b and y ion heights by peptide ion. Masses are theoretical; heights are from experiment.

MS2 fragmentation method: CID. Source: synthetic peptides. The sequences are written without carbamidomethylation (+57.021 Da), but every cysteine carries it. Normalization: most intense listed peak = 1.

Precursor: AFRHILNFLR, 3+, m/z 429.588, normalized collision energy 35
175.12|0.050 (y1)
256.64|0.070 (b4 2+)
288.20|0.060 (y2)
313.18|0.330 (b5 2+)
331.70|0.060 (y5 2+)
369.72|0.460 (b6 2+)
375.21|0.040 (b3)
388.24|0.050 (y6 2+)
435.27|0.140 (y3)
456.77|0.020 (y7 2+)
500.28|0.080 (b8 2+)
512.27|0.510 (b4)
534.82|0.090 (y8 2+)
549.31|1.000 (y4)
556.82|0.010 (b9 2+)
608.36|0.070 (y9 2+)
625.36|0.300 (b5)
662.40|0.370 (y5)
738.44|0.020 (b6)
775.48|0.020 (y6)

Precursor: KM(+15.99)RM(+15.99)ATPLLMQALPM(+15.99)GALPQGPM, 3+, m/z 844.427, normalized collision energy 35
247.11|0.020 (y2)
304.13|0.030 (y3)
376.18|0.010 (b6 2+)
481.25|0.020 (b8 2+)
529.24|0.280 (y5)
537.79|0.020 (b9 2+)
603.31|0.040 (b10 2+)
642.33|0.040 (y6)
667.34|0.050 (b11 2+)
702.86|0.060 (b12 2+)
713.37|0.090 (y7)
751.36|0.180 (b6)
759.40|0.310 (b13 2+)
770.39|0.070 (y8)
807.93|0.040 (b14 2+)
881.45|0.030 (b15 2+)
909.96|0.010 (b16 2+)
917.42|0.010 (y9)
945.48|0.080 (b17 2+)
961.50|0.040 (b8)
1002.02|1.000 (b18 2+)
1014.47|0.140 (y10)
1074.58|0.030 (b9)
1114.57|0.320 (b20 2+)
1127.56|0.050 (y11)
1128.57|0.020 (y21 2+)
1143.09|0.210 (b21 2+)
1198.60|0.020 (y12)
1326.65|0.020 (y13)

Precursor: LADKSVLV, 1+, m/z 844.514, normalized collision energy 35
300.16|0.030 (b3)
428.25|0.100 (b4)
515.28|0.090 (b5)
545.37|0.040 (y5)
614.35|0.470 (b6)
660.39|0.060 (y6)
727.43|1.000 (b7)

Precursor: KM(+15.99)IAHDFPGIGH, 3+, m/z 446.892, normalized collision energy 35
156.08|0.110 (y1)
195.11|0.020 (b3 2+)
213.10|0.080 (y2)
240.63|0.220 (y5 2+)
299.16|0.140 (b5 2+)
314.17|0.050 (y6 2+)
326.18|0.040 (y3)
356.68|0.440 (b6 2+)
383.20|0.110 (y4)
389.22|0.070 (b3)
430.21|0.810 (b7 2+)
440.21|0.030 (y8 2+)
460.26|0.030 (b4)
475.73|0.020 (y9 2+)
478.74|0.040 (b8 2+)
480.26|1.000 (y5)
507.25|0.040 (b9 2+)
532.27|0.060 (y10 2+)
563.79|0.050 (b10 2+)
592.30|0.180 (b11 2+)
597.32|0.060 (b5)
605.79|0.180 (y11 2+)
627.32|0.170 (y6)
712.34|0.060 (b6)
742.35|0.110 (y7)
859.41|0.050 (b7)

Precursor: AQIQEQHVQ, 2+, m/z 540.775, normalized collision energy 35
200.10|0.680 (b2)
246.14|0.050 (y2)
313.19|0.310 (b3)
383.20|0.230 (y3)
384.69|0.020 (y6 2+)
418.21|0.030 (b7 2+)
441.25|0.430 (b4)
467.74|0.280 (b8 2+)
505.26|0.090 (y8 2+)
511.26|0.200 (y4)
570.29|0.140 (b5)
640.30|0.410 (y5)
698.35|0.150 (b6)
768.36|0.670 (y6)
835.41|0.080 (b7)
881.45|1.000 (y7)
934.47|0.300 (b8)

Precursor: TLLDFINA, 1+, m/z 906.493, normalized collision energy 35
317.18|0.020 (y3)
443.25|0.060 (b4)
464.25|0.060 (y4)
579.28|0.060 (y5)
590.32|0.470 (b5)
692.36|0.170 (y6)
703.40|1.000 (b6)
817.45|0.320 (b7)

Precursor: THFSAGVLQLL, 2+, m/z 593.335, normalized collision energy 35
245.19|0.210 (y2)
350.67|0.010 (b7 2+)
373.24|0.050 (y3)
407.22|0.070 (b8 2+)
471.25|0.330 (b9 2+)
473.21|0.050 (b4)
486.33|0.160 (y4)
527.79|1.000 (b10 2+)
542.81|0.020 (y10 2+)
544.25|0.060 (b5)
585.40|0.030 (y5)
601.27|0.010 (b6)
642.42|0.020 (y6)
700.34|0.300 (b7)
800.49|0.020 (y8)
813.43|0.100 (b8)
941.48|0.600 (b9)
1054.57|0.040 (b10)

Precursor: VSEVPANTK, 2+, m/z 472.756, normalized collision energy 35
187.11|0.130 (b2)
248.16|0.010 (y2)
265.65|0.060 (y5 2+)
316.15|0.160 (b3)
362.20|0.020 (y3)
379.71|0.050 (y7 2+)
415.22|0.470 (b4)
423.22|0.060 (y8 2+)
433.24|0.020 (y4)
512.27|0.020 (b5)
530.29|1.000 (y5)
629.36|0.240 (y6)
758.40|0.430 (y7)
845.44|0.120 (y8)

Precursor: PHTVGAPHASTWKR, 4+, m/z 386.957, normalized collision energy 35
175.12|0.020 (y1)
235.12|0.210 (b2)
282.15|0.010 (b6 2+)
295.67|0.020 (y4 2+)
303.21|0.020 (y2)
328.18|0.320 (y8 3+)
351.86|0.020 (y9 3+)
370.86|0.050 (y10 3+)
374.71|0.140 (y6 2+)
403.89|0.020 (y11 3+)
434.72|0.010 (b9 2+)
437.57|0.070 (y12 3+)
443.24|0.110 (y7 2+)
478.24|0.060 (b10 2+)
483.26|0.090 (y13 3+)
489.29|1.000 (y3)
491.76|0.170 (y8 2+)
492.26|0.150 (b5)
527.28|0.020 (y9 2+)
528.76|0.010 (b11 2+)
555.79|0.460 (y10 2+)
563.29|0.040 (b6)
605.33|0.040 (y11 2+)
677.37|0.010 (y5)
748.41|0.020 (y6)